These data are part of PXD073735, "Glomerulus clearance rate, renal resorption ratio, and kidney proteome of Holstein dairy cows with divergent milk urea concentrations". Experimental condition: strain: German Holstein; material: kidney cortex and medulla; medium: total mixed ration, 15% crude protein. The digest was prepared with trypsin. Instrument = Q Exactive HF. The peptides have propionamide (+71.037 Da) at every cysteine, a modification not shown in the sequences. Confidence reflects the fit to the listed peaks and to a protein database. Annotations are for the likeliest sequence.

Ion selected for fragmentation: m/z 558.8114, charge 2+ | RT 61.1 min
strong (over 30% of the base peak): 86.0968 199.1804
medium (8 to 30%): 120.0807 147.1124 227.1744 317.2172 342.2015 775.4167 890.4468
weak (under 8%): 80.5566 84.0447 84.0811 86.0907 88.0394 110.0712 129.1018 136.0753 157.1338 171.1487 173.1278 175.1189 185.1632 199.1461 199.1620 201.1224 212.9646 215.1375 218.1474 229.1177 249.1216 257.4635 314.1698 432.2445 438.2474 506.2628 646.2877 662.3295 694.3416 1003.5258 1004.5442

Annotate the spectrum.
| m/z | ion |
|---|---|
| 147.1124 | y1+ |
| 317.2172 | y3+ |
| 432.2445 | y4+ |
| 662.3295 | y6+ |
| 775.4167 | y7+ |
| 890.4468 | y8+ |
| 1003.5258 | y9+ |
| 227.1744 | b2+ |
| 342.2015 | b3+ |
| 129.1018 | y1-H2O+ |
| 199.1804 | a2+ |
| 201.1224 | internal LD-CO |
| 215.1375 | internal LT |
| 229.1177 | internal LD |
| 84.0447 | Imm-E-H2O |
| 84.0811 | Imm-K-NH3 |
| 86.0968 | Imm-L/I |
| 88.0394 | Imm-D |

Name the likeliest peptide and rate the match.
LLDLTEDGLK, probability 99%